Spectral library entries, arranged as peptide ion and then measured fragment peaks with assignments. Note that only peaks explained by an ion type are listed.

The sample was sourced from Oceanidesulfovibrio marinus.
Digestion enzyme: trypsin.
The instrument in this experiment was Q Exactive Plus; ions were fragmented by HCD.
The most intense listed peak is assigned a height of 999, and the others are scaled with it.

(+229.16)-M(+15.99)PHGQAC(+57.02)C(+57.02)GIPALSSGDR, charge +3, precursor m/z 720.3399
133.043 29 Imm-C(cam)
141.102 40 internal PA-CO
169.097 81 internal PA
175.119 159 y1
230.170 55 intact tag
282.180 36 internal IPA
306.162 39 b3++
334.672 35 b4++
377.205 59 b1
378.090 41 internal C(+57.02)C(+57.02)G
398.702 195 b5++
401.706 178 y8++
434.223 114 b6++
514.236 109 b7++
521.231 93 y5
547.319 44 b3-CH4SO
594.250 61 b8++
611.318 56 b3
622.762 317 b9++
668.337 26 b4
679.304 85 b10++
699.002 26 p-CH4SO+++
705.351 78 y7
732.399 25 b5-CH4SO
784.396 29 y8-H2O
796.393 28 b5
802.405 999 y8
867.436 42 b6
972.510 83 y10
1132.541 56 y11
1292.573 34 y12
1363.606 25 y13
Chance of being right: 0.99

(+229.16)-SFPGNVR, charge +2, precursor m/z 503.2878
112.087 121 Imm-R-NH3
120.081 47 Imm-F
157.108 46 y1-H2O
158.092 192 y1-NH3
175.119 999 y1
230.170 469 intact tag
257.160 100 y2-NH3
269.124 65 internal PGN
274.187 66 y2
289.206 48 a1
317.202 221 b1
368.193 55 internal PGNV
371.203 57 y3-NH3
436.275 84 a2
464.271 448 b2
494.283 168 p-H2O++
525.277 59 y5-NH3
542.304 228 y5
618.344 160 b4
689.373 99 y6
704.392 53 a5
732.387 463 b5
803.460 71 a6
831.457 146 b6
Chance of being right: 0.95

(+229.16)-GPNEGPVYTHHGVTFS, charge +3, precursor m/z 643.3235
102.055 156 Imm-E
106.050 110 y1
110.072 256 Imm-H
120.081 999 Imm-F
136.076 293 Imm-Y
230.170 484 intact tag
253.118 253 y2
254.149 59 internal GPV
287.191 112 b1
294.156 61 internal HGV
498.287 323 b3
599.338 55 a4
627.330 250 b4
647.314 92 y6
684.351 830 b5
709.853 78 b11++
738.365 203 b12++
787.899 128 b13++
829.418 245 b14-H2O++
880.471 149 b7
885.420 59 y8
1048.482 95 y9
Chance of being right: 0.99

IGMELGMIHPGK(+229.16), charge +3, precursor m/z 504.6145
104.053 253 Imm-M
110.072 236 Imm-H
143.118 56 a2
171.113 137 b2
230.170 135 intact tag
265.678 112 y3++
302.153 63 b3
318.111 83 internal GME
334.208 185 y4++
376.275 230 y1
431.195 62 b4
433.297 190 y2
439.212 57 internal GMIH
484.781 138 y7++
530.349 999 y3
541.323 145 y8++
596.839 51 y9-H2O++
605.844 65 y9++
649.398 58 y4-H2O
667.408 129 y4
699.875 140 y11++
Chance of being right: 0.99